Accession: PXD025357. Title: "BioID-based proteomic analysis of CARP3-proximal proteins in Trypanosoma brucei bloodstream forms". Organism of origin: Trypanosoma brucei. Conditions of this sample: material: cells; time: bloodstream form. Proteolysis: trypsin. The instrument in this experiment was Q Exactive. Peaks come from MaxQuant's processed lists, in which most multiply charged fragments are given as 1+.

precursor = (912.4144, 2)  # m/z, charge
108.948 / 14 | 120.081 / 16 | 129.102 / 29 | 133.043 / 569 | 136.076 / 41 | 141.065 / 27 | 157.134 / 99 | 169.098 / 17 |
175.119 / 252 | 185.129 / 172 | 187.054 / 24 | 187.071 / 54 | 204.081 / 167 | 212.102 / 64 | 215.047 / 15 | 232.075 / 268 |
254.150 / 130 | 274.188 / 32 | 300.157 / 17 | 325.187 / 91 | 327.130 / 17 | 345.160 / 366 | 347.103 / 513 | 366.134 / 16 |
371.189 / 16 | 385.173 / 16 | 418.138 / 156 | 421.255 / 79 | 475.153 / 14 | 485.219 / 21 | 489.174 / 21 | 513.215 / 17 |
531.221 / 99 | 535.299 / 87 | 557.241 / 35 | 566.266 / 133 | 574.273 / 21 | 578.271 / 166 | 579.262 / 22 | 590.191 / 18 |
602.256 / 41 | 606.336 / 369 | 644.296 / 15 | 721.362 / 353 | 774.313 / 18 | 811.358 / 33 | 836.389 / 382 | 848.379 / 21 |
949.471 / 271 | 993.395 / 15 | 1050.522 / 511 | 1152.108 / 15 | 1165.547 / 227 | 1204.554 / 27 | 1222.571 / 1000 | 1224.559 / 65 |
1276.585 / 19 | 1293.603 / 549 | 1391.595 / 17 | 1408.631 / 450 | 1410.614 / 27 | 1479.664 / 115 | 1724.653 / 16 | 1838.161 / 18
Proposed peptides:
#1 LAC(cam)ADAGDTLDDANFVR	0.99
Modifications: carbamidomethylation on C3
Theoretical neutral mass: 1822.8156 Da
Error: -0.7 ppm
Share of listed intensity explained: 86%
Protein's organism: Trypanosoma brucei
Order not fixed by the main ion series: L1-A2
Ion assignments: 120.081 immonium F | 133.043 immonium C(cam) | 157.134 a2 | 175.119 y1 | 185.129 b2 | 187.071 internal-AD | 204.081 internal-AC(cam)-CO | 232.075 internal-AC(cam) | 274.188 y2 | 345.160 b3 | 347.103 internal-C(cam)AD | 418.138 internal-AC(cam)AD | 421.255 y3 | 513.215 b5-H2O | 531.221 b5 | 535.299 y4 | 574.273 y10-H2O^2 | 602.256 b6 | 606.336 y5 | 721.362 y6 | 774.313 b8 | 811.358 y15-H2O^2 | 836.389 y7 | 949.471 y8 | 1050.522 y9 | 1165.547 y10 | 1204.554 y11-H2O | 1222.571 y11 | 1276.585 y12-NH3 | 1293.603 y12 | 1391.595 y13-NH3 | 1408.631 y13 | 1479.664 y14